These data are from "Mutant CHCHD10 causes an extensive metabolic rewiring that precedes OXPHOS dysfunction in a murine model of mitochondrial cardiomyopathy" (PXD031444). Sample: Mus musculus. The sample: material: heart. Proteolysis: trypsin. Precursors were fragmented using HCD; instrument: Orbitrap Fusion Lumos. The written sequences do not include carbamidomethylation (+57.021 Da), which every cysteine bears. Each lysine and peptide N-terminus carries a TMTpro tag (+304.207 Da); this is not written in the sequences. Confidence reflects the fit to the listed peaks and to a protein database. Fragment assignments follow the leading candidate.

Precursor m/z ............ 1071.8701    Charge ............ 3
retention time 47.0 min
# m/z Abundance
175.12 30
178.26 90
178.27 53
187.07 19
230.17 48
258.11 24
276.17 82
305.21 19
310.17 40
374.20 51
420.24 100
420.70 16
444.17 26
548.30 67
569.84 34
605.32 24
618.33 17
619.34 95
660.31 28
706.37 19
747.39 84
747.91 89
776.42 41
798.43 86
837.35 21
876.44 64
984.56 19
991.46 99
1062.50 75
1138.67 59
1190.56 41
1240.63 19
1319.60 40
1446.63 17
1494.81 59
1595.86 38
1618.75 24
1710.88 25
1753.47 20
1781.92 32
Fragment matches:
| m/z | ion |
|---|---|
| 175.12 | y1 |
| 276.17 | y2 |
| 605.32 | y5 |
| 706.37 | y6 |
| 1138.67 | y7 |
| 569.84 | y7++ |
| 1494.81 | y11 |
| 747.91 | y11++ |
| 1595.86 | y12 |
| 798.43 | y12++ |
| 1710.88 | y13 |
| 1781.92 | y14 |
| 420.24 | b1 |
| 548.30 | b2 |
| 619.34 | b3 |
| 747.39 | b4 |
| 876.44 | b5 |
| 991.46 | b6 |
| 1062.50 | b7 |
| 1190.56 | b8 |
| 1319.60 | b9 |
| 1618.75 | b12 |
| 187.07 | int. DA |
| 258.11 | int. QE |
| 444.17 | int. AQED |
| 305.21 | tag ion |
Candidate: DQAQEDAQEIADTPSGDKTSLETR (high, 99%)
Modified residues: only the fixed ones
Precursor error: -1.4 ppm
Share of listed intensity explained: 74%
Bonds covered: 18 of 23
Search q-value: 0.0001
Protein: Annexin (Anxa6, F8WIT2)
Protein's organism: Mus musculus